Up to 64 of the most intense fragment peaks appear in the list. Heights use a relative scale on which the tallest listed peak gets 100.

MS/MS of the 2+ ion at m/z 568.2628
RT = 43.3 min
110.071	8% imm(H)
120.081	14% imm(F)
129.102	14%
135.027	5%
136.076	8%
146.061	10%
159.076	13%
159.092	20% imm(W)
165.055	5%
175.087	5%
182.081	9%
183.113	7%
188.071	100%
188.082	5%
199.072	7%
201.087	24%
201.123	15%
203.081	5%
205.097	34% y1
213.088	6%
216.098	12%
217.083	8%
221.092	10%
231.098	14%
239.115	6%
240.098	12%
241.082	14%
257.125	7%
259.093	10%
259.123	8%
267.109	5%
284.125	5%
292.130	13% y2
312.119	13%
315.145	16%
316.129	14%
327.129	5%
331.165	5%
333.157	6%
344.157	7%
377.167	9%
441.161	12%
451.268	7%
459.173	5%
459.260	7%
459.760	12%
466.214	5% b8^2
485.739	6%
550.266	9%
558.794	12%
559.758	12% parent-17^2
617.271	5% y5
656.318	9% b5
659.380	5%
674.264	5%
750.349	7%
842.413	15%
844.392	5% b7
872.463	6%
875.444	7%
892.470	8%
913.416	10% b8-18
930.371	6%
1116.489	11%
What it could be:
* KENFHTSSW (confidence 98%)
Mods: none
Calculated monoisotopic mass: 1134.5094 Da
From protein: Transmembrane protein 128 (TMEM128, Q5BJH2)
Location: 73-81
Protein's organism: Homo sapiens
Measured neutral mass: 1134.511 Da
Order not fixed by the main ion series: K1-F4, T6-S7

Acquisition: Species of origin: Homo sapiens. Sample conditions: material: primary tumor tissue (large intestine); clinical group: colorectal adenocarcinoma; extract: HLA class I peptides (W6/32 immunoprecipitation). Peptides analyzed as is, no protease digest. Source instrument: Orbitrap Ascend.